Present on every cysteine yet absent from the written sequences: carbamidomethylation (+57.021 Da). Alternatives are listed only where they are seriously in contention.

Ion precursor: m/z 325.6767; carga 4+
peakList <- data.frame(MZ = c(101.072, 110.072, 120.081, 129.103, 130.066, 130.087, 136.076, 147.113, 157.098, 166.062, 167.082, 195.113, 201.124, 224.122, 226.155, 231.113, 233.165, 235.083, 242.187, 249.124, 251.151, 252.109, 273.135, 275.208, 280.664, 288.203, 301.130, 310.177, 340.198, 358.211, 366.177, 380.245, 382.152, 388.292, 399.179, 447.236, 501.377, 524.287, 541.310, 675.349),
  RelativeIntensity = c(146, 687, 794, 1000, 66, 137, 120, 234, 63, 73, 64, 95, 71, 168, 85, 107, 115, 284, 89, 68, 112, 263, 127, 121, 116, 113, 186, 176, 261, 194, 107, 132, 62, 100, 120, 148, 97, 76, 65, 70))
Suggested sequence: LNHFLDLHYK, very strong, 99%
Mods: none
Taxon: Neurospora crassa
Stretches of unproven order: L1-L5
Peak identities:
110.07	imm H
120.08	imm F
129.10	y1-18
130.09	y1-17
136.08	imm Y
147.11	y1
224.12	y3(2+)
280.66	y4(2+)
310.18	y2
366.18	int DLH
399.18	int NHF
447.24	y3
675.35	y5

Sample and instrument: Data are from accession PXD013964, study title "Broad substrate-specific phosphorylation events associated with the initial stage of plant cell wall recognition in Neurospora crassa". The sample material stems from Neurospora crassa. The sample: strain: FGSC 2489; genotype: wild type; medium: Vogel's salts, pre-grown on 2% sucrose; treatment: cellobiose; dose: 0.5%; time: 2 minute. Digestion of the proteins employed trypsin. Instrument used: Q Exactive.